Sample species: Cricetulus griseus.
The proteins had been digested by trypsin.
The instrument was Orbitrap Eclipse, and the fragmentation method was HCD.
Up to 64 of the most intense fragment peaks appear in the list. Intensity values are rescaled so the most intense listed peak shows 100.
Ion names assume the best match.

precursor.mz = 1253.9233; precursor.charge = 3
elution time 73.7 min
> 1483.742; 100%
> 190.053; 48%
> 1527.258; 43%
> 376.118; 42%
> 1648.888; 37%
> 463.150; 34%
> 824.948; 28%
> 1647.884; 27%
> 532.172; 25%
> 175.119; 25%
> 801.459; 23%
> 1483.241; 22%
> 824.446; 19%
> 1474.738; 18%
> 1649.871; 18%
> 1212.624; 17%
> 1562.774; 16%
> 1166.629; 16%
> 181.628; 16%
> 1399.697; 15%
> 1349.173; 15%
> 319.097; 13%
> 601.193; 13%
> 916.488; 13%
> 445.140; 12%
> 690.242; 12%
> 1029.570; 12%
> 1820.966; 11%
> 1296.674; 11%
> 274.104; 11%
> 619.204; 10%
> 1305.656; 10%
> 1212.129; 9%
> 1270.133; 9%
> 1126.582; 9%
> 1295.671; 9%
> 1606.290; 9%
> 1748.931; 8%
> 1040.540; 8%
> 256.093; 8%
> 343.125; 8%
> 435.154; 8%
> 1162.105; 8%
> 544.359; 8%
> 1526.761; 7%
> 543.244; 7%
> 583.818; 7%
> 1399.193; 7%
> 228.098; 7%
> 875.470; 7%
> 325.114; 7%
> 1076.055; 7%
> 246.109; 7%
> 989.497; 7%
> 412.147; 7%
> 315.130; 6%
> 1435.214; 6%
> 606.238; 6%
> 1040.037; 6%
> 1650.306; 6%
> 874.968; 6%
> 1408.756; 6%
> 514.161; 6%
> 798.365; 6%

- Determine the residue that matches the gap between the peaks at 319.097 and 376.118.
  Observed 57.021, residue mass 57.021, matched to glycine (G).

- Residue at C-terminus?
  Arginine, symbol R.

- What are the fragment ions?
  y1 (175.119), y4 (544.359), y6 (801.459), y7 (916.488), y8 (1029.570), y9 (1166.629), y9++ (583.818), y10 (1295.671), y11 (1408.756), y14 (1647.884), y14++ (824.446), y15 (1748.931), y15++ (874.968), y18++ (1040.037), y22++ (1212.129), y26++ (1399.193), y28++ (1483.241), y29++ (1526.761), b1 (190.053), b2 (319.097), b3 (376.118), b4 (463.150), y28-NH3++ (1474.738), b4-H2O (445.140), b5-H2O (532.172), b6-H2O (619.204), b7-H2O (690.242), a4 (435.154), internal SSA-H2O (228.098), internal SSA (246.109), internal EGS-H2O (256.093), internal EGS (274.104), internal PATSAD (543.244), y14++ isotope (824.948), y15++ isotope (875.470), y18++ isotope (1040.540), y22++ isotope (1212.624), y10 isotope (1296.674), y26++ isotope (1399.697), y14 isotope (1648.888)

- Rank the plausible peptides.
  - (+42.01)-M(+15.99)EGSSSASPATSADTATAMQATPAALEHLDQEQIKR [secure, 99%]